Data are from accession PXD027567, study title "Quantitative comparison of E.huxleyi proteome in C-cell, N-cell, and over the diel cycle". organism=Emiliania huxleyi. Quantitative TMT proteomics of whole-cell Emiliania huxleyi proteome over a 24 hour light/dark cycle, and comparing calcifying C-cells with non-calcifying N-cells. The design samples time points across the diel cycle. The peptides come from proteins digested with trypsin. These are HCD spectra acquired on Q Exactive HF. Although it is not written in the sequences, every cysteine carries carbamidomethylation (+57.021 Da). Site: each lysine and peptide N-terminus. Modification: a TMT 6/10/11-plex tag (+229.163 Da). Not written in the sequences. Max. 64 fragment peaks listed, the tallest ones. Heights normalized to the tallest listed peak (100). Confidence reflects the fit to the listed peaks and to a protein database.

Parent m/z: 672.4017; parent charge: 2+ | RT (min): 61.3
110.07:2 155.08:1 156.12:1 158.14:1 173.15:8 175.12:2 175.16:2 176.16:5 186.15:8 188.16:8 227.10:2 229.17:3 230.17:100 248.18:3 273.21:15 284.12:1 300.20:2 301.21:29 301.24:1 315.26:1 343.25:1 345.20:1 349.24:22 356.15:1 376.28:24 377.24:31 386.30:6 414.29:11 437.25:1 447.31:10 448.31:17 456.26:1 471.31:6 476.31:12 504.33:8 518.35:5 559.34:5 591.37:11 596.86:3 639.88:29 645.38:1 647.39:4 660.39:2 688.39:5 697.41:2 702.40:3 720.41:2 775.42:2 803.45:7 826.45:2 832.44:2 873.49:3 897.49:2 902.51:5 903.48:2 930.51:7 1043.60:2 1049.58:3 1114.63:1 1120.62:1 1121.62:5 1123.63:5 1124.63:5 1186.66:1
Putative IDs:
1) AIGPEEAAK: 99%
Matched intensity: 49%
Bond coverage: 7 of 8
Observed mass: 1342.789 Da
Stretches of unproven order: P4-E5
Matched peaks: whole tag = 230.17 | a1 = 273.21 | internal GPE = 284.12 | b1 = 301.21 | internal PEE = 356.15 | y1 = 376.28 | a2 = 386.30 | b2 = 414.29 | y6²⁺ = 437.25 | y2 = 447.31 | b3 = 471.31 | y3 = 518.35 | y4 = 647.39 | b5 = 697.41 | b6 = 826.45 | y6 = 873.49 | b7 = 897.49 | y7 = 930.51 | y8 = 1043.60